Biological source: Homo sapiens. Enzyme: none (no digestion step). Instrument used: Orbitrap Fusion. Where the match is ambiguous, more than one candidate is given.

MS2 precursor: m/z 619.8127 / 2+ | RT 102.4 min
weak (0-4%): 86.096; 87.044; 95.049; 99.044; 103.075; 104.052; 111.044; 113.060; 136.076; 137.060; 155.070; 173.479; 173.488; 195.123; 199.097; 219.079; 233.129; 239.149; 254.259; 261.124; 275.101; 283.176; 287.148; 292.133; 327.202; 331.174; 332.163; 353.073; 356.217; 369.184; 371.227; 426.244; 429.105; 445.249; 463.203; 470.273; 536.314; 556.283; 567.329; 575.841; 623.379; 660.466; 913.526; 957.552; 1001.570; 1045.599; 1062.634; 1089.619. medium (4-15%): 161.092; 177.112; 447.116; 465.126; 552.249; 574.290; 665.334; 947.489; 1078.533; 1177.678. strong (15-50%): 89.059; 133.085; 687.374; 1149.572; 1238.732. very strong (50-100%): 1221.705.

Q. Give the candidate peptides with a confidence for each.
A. AM[+15.9949]LLEIPYMAA
Chance of being right: 99%
Close rivals: none

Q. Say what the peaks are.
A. b10 (1149.572) | b6 (687.374) | y5 (552.249) | b9 (1078.533) | b8 (947.489) | b5 (574.290) | y2 (161.092) | y6 (665.334) | imm M (104.052) | b3 (332.163) | b2 (219.079) | imm L/I (86.096) | y3 (292.133) | b4 (445.249) | imm Y (136.076) | internal-PYMA (463.203) | b6-CH4SO (623.379) | internal-LLE (356.217) | b5-H2O (556.283)

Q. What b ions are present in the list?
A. b2, b3, b4, b5, b6, b8, b9 and b10.